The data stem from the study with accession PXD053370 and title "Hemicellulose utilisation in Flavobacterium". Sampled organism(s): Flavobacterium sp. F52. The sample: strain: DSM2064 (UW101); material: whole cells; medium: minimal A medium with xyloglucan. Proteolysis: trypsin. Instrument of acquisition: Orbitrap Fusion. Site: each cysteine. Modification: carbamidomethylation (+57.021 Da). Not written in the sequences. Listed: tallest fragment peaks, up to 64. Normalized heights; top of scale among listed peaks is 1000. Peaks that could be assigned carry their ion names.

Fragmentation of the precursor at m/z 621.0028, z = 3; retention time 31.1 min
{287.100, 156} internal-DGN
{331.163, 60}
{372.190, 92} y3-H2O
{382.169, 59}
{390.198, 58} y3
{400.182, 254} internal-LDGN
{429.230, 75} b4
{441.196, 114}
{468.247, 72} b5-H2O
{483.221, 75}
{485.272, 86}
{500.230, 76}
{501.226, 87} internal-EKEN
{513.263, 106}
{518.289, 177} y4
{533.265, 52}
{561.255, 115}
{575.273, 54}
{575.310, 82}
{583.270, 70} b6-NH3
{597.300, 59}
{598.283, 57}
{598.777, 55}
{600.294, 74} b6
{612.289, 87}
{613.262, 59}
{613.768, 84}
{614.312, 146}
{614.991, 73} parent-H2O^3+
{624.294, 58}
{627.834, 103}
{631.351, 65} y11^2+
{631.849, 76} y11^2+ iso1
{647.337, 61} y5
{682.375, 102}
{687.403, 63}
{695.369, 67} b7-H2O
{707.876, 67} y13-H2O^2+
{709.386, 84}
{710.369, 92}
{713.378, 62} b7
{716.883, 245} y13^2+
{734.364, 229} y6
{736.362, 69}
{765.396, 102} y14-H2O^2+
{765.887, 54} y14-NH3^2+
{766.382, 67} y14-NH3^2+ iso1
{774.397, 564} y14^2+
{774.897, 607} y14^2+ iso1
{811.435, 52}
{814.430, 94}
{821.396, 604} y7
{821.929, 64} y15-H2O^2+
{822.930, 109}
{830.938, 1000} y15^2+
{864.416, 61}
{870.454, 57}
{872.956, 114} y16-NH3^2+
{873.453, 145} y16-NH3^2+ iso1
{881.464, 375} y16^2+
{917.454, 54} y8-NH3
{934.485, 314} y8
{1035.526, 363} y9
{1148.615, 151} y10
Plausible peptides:
1. VTLDGNLLTISSEKENK (99%)
Mods: none
Cleavages seen: 13 of 16
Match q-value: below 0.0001
Stretches of unproven order: G5-N6, E15-K17